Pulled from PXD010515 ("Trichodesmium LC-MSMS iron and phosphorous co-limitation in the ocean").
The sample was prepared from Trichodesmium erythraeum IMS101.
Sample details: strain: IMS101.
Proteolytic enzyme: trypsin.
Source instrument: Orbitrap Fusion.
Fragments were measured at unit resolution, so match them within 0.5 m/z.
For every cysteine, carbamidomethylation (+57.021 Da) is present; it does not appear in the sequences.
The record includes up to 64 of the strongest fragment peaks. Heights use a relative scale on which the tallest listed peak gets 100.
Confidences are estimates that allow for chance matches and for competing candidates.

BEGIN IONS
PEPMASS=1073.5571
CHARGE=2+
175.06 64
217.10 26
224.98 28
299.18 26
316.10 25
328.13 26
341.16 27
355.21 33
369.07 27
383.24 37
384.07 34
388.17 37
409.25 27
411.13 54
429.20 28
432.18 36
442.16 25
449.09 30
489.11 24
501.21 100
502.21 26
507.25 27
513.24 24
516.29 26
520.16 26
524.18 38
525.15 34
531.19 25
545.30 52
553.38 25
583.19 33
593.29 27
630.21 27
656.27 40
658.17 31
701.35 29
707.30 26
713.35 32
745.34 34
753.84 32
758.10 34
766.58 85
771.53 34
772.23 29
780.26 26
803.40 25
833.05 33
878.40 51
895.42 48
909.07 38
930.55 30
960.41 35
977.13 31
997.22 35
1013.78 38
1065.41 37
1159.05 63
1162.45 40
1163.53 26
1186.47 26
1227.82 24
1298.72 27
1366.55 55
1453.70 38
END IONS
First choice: EEGILSGISTGAALCAAIEVGK, 0.90
Modifications: only the fixed ones; Theoretical neutral mass: 2145.0987 Da; Error: +0.4 ppm; Intensity explained: 14%; Bond coverage: 6 of 21; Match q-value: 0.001; Precursor neutral mass: 2145.100 Da
Annotated peaks: y4 (432.18), y5 (545.30), y9 (960.41), y17²⁺ (803.40), b3 (316.10), b4 (429.20), b13 (1186.47), b4-H2O (411.13), b5-H2O (524.18)